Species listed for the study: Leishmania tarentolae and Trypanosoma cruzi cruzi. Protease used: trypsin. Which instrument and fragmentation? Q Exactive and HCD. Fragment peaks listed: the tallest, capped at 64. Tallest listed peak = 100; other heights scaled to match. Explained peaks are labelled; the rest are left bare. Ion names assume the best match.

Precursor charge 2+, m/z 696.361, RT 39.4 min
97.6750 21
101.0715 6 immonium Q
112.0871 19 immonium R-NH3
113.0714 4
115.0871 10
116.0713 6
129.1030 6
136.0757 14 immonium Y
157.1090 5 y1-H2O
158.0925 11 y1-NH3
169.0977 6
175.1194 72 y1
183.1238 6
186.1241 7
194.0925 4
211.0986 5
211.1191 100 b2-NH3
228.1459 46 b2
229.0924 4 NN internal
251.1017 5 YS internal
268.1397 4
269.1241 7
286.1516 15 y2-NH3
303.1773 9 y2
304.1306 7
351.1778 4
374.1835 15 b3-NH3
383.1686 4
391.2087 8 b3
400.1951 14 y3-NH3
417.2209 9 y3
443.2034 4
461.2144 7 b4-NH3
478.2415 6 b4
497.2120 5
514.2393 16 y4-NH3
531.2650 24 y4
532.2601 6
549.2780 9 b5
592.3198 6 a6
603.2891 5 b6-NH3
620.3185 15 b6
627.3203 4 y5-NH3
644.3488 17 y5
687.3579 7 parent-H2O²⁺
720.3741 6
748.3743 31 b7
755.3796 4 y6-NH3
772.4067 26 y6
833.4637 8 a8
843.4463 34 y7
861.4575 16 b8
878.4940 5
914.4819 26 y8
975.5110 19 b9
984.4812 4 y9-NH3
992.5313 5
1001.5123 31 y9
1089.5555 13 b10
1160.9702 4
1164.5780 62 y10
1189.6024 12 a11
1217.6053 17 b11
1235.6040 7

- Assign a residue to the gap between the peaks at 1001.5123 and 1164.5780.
  Observed 163.0657, residue mass 163.0633, matched to tyrosine (Y).

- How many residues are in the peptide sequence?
  12 amino acid residues.

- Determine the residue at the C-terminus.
  Arginine (R).

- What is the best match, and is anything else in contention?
  1. ARYSAAQLNNQR | near certain

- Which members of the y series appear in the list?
  y1, y2, y3, y4, y5, y6, y7, y8, y9 and y10.